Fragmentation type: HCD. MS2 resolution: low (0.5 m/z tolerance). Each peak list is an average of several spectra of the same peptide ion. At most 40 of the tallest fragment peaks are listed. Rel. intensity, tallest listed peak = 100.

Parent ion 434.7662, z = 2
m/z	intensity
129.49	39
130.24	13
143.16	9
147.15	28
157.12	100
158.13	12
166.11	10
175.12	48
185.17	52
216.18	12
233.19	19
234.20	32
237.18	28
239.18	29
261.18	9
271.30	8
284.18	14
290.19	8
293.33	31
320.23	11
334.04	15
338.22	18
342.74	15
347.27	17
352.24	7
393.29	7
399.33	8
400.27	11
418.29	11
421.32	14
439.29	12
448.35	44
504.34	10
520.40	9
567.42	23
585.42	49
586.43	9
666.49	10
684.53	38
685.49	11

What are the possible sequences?
ALVHTLSK [0.99]

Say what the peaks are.
147.15: y1; 157.12: a2; 185.17: b2; 216.18: y2-H2O; 234.20: y2; 284.18: b3; 293.33: y5 2+; 342.74: y6 2+; 347.27: y3; 393.29: a4; 399.33: y7 2+; 421.32: b4; 448.35: y4; 504.34: b5-H2O; 567.42: y5-H2O; 585.42: y5; 586.43: y5 13C; 666.49: y6-H2O; 684.53: y6; 685.49: y6 13C

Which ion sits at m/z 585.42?
m/z 585.42, ion y5, the last 5 residues (HTLSK), charge 1+.

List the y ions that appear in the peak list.
y1, y2, y3, y4, y5, y6 and y7.

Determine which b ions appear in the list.
b2, b3 and b4.